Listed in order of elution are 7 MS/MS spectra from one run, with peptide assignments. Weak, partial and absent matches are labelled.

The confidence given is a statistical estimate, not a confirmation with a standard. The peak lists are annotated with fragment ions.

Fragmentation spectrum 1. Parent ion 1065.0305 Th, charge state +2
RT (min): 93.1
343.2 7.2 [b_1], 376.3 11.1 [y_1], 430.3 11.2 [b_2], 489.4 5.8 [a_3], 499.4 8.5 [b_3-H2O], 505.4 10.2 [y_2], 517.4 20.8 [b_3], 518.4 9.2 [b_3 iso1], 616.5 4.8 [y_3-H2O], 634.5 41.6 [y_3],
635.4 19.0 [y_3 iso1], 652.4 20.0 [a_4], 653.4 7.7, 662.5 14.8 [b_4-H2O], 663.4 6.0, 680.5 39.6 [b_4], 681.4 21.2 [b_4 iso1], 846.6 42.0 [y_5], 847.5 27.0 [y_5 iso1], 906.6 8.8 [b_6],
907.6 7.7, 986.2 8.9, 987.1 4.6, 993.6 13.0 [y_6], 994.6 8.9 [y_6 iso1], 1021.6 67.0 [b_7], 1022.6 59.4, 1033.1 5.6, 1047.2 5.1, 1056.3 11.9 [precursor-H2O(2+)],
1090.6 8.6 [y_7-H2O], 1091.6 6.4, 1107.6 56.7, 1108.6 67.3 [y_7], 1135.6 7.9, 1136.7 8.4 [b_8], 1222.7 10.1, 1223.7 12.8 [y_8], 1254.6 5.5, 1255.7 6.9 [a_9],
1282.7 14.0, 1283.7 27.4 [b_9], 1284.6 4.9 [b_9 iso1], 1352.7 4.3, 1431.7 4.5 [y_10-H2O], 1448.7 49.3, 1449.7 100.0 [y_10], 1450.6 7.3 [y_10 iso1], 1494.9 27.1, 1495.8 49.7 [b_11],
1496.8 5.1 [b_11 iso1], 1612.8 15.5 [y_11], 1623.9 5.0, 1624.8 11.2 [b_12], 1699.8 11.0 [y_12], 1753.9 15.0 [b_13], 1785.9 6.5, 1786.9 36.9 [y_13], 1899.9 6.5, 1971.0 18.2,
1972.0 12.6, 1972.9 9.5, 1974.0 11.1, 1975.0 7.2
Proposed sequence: [TMT6plex]-ISSYPEDN[Deamidated]FPDEEK[TMT6plex], 0.50 or [TMT6plex]-ISSYPEDNFPDEEK[TMT6plex] isolated at M+1, 0.40
Deamidation and a 13C precursor both add about 1 Da.
Taxon: Homo sapiens
Observed mass: 2128.046 Da

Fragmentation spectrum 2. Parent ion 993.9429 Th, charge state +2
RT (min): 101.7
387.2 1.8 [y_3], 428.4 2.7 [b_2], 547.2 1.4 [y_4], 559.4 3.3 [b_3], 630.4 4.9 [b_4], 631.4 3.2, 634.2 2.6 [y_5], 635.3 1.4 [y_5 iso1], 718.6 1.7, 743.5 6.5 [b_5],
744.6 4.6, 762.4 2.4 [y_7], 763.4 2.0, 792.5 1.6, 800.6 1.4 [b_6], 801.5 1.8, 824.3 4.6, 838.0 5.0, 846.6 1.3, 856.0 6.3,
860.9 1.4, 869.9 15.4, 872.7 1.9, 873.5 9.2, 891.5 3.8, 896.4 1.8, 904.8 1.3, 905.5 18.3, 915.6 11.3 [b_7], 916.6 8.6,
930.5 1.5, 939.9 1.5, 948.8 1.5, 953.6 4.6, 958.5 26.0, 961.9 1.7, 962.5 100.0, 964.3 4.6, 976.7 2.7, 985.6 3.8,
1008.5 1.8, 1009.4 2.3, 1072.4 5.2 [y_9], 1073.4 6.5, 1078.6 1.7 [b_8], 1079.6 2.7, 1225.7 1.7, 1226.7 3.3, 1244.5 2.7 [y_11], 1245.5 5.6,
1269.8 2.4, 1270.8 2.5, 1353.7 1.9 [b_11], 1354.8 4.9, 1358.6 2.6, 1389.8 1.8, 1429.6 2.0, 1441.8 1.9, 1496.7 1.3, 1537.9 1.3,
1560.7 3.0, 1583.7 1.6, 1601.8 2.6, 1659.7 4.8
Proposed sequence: [TMT6plex]-VVMALGDYM[Oxidation]GASC[Carbamidomethyl]HAC[Carbamidomethyl], 0.90
Calculated monoisotopic mass: 1985.8671 Da
Share of listed intensity explained: 15%
Taxon: Homo sapiens
Observed mass: 1985.871 Da

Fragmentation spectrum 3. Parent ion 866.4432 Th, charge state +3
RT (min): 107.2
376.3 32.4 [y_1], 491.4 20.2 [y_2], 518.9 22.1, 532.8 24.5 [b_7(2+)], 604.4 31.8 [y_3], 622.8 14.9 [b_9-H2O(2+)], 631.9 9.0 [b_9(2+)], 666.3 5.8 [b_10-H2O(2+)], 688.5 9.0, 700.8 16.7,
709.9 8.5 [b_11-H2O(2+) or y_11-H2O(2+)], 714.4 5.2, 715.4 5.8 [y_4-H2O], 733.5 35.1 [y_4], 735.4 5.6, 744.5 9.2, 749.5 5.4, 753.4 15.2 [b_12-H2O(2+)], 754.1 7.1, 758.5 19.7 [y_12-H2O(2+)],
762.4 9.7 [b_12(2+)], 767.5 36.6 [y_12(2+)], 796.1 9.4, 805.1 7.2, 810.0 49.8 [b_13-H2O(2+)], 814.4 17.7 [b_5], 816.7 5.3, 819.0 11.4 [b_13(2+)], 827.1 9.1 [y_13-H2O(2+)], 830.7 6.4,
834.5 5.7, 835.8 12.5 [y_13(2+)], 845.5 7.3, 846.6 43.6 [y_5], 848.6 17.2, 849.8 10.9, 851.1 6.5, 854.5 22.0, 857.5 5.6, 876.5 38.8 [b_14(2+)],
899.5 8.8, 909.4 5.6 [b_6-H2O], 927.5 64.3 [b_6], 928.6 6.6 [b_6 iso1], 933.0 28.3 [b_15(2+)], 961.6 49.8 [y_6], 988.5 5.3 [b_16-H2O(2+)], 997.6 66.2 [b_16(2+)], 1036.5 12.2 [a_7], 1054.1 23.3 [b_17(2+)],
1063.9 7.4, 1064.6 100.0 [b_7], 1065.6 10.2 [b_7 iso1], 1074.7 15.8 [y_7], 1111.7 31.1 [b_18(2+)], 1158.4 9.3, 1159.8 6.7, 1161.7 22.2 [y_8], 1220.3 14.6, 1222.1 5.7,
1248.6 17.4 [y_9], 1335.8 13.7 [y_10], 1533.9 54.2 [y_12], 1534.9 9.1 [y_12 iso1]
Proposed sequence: [TMT6plex]-SC[Carbamidomethyl]YSSLHPTSSSIDLELDK[TMT6plex], 0.99
Calculated monoisotopic mass: 2596.3096 Da
Share of listed intensity explained: 81%
Taxon: Homo sapiens
Observed mass: 2596.308 Da

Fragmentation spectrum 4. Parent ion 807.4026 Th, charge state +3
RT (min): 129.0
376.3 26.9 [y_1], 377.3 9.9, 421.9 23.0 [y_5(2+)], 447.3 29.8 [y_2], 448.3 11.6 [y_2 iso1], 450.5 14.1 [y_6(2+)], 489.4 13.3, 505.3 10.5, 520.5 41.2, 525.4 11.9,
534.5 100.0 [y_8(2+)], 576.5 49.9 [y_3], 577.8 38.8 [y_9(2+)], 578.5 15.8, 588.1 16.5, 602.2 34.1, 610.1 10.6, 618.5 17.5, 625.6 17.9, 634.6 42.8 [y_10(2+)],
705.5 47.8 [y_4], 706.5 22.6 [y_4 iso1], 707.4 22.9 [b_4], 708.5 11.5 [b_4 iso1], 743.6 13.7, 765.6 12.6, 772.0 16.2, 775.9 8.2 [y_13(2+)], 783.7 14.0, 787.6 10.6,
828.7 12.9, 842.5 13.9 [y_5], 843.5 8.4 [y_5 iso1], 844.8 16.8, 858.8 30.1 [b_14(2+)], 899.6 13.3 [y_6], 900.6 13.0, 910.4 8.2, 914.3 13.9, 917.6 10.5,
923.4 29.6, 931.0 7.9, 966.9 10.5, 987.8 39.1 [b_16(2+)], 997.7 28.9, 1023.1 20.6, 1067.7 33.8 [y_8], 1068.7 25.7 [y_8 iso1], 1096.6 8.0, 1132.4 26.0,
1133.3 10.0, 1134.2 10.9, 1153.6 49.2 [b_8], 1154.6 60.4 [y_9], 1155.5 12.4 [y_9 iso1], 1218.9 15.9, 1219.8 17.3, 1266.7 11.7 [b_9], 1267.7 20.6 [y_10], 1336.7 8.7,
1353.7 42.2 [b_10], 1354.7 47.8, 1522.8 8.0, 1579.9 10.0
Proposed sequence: [TMT6plex]-FSGWYDAD[Dehydrated]LSPAGHEEAK[TMT6plex], 0.45 or [TMT6plex]-FSGWYD[Dehydrated]ADLSPAGHEEAK[TMT6plex], 0.40
Same sequence; the site is what is uncertain.
Taxon: Homo sapiens
Observed mass: 2419.186 Da

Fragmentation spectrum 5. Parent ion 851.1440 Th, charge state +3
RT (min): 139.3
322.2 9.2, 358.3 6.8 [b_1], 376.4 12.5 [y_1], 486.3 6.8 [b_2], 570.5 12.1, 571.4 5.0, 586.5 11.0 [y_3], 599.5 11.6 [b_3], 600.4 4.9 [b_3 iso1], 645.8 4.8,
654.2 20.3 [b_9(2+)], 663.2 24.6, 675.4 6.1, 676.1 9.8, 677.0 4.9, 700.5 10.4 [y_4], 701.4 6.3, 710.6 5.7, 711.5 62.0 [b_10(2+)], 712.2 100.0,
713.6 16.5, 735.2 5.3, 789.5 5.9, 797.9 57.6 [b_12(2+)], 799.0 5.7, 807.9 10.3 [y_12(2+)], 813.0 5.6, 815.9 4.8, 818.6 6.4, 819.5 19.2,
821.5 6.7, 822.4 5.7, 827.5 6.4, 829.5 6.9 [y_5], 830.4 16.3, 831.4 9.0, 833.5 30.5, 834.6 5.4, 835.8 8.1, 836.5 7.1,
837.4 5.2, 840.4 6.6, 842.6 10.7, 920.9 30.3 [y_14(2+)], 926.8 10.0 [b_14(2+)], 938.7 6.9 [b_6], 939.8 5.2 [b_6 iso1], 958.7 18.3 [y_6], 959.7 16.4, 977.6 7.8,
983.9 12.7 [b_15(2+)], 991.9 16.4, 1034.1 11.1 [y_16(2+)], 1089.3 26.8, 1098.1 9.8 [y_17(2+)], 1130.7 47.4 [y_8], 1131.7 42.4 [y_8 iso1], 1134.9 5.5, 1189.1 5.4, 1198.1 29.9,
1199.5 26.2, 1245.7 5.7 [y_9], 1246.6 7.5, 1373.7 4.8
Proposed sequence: [TMT6plex]-QQLIPELVRN[Deamidated]GDEENPLK[TMT6plex], 0.98
Calculated monoisotopic mass: 2550.4059 Da
Share of listed intensity explained: 45%
Taxon: Homo sapiens
Observed mass: 2550.410 Da

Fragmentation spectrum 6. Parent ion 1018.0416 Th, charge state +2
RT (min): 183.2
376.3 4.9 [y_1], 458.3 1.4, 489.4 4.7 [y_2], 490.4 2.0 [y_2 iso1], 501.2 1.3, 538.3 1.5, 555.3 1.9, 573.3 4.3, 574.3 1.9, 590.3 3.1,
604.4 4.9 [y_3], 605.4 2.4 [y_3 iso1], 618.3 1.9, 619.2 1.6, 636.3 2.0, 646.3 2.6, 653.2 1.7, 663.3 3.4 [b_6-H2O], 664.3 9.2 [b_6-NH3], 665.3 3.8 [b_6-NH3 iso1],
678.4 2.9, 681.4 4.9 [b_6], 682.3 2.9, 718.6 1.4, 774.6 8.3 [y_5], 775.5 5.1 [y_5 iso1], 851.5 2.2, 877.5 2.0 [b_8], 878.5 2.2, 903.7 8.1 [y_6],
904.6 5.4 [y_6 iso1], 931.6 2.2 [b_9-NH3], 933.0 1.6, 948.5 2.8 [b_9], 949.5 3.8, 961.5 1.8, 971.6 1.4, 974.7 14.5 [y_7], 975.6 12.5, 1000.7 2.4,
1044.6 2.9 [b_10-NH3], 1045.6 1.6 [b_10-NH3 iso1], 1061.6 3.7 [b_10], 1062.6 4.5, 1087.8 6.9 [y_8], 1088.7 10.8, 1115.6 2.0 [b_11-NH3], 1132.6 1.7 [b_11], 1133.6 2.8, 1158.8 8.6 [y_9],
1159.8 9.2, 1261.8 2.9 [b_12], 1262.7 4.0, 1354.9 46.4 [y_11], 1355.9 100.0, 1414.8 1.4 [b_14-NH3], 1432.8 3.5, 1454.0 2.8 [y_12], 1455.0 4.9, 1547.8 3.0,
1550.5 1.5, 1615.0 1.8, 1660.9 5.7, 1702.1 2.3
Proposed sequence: NGYSC[Carbamidomethyl]VPVALAEGLDIK[TMT6plex], 0.99
Calculated monoisotopic mass: 2034.0659 Da
Share of listed intensity explained: 44%
Taxon: Homo sapiens
Observed mass: 2034.069 Da

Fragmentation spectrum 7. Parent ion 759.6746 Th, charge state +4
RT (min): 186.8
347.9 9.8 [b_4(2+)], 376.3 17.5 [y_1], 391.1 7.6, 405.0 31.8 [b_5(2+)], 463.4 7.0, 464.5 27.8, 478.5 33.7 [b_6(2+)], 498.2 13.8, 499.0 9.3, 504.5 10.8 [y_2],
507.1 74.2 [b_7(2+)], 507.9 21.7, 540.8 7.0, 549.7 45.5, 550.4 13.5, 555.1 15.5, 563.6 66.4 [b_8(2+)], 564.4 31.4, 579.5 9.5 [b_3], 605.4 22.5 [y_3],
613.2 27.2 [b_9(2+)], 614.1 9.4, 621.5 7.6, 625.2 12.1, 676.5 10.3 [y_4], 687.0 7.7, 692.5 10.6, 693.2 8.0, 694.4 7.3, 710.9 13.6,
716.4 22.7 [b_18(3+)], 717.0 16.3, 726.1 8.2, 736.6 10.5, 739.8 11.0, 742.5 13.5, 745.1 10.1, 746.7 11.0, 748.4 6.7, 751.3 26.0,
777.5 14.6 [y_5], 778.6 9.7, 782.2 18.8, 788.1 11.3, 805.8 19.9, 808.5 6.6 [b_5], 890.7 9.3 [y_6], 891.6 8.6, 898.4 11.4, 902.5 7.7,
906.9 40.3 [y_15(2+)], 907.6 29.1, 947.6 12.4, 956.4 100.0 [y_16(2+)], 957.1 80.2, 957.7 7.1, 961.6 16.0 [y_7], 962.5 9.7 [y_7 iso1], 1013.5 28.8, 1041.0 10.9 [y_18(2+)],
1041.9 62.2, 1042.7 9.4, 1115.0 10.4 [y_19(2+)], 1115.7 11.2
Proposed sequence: [TMT6plex]-VIHDNFGIVEGLMT[Dehydrated]TVHAITATQK[TMT6plex], 0.40 or [TMT6plex]-VIHDNFGIVEGLMTT[Dehydrated]VHAITATQK[TMT6plex], 0.40 or [TMT6plex]-VIHDNFGIVE[Dehydrated]GLMTTVHAITATQK[TMT6plex], 0.10
Same sequence; the site is what is uncertain.
Taxon: Homo sapiens
Observed mass: 3034.669 Da

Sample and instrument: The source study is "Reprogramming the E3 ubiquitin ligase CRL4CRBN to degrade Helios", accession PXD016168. The sample analysed here came from Homo sapiens. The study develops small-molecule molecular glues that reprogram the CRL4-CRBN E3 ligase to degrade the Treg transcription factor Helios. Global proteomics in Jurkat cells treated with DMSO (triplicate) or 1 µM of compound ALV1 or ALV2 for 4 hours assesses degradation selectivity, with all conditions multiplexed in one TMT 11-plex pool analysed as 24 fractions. Experimental condition: run type: fraction series; strain: Jurkat; material: cells; health: T-cell acute lymphoblastic leukemia cell line; time: 4 hours; tmt channels: vehicle (DMSO) x3, ALV1 1 µM, ALV2 1 µM; fraction: 16. For digestion, trypsin was used. Instrument used: Orbitrap Fusion Lumos. Fragmentation used: CID. MS2 resolution: low (0.5 m/z tolerance).